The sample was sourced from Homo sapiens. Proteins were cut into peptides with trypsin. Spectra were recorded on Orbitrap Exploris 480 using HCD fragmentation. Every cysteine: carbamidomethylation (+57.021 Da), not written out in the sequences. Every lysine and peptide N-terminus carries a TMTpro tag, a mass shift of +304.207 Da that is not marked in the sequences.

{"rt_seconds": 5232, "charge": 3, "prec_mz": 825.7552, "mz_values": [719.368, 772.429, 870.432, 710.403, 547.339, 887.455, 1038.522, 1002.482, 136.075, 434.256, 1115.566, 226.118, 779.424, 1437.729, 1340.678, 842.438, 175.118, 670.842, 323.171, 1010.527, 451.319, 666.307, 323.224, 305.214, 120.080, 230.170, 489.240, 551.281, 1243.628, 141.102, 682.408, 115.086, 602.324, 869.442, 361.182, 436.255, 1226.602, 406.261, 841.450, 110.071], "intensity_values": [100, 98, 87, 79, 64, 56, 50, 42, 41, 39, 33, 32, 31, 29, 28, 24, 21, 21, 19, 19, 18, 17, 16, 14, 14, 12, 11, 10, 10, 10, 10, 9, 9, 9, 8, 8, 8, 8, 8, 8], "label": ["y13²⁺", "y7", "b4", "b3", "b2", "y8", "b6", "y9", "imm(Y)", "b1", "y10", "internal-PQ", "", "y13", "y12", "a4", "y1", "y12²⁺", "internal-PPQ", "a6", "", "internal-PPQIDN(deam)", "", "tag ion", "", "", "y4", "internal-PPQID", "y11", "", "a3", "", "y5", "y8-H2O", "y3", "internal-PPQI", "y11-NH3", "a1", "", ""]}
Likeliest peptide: EIYCPAPPQIDN(deam)GIIQGER - 0.99
Molecular formula: C102[13C]7H172N26[15N]2O35S
Matched intensity: 89%
Backbone bonds with an ion: 15 of 18
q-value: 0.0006
Organism: Homo sapiens
Precursor neutral mass: 2474.244 Da
Order not fixed by the main ion series: P5-A6, G13-I14, G17-E18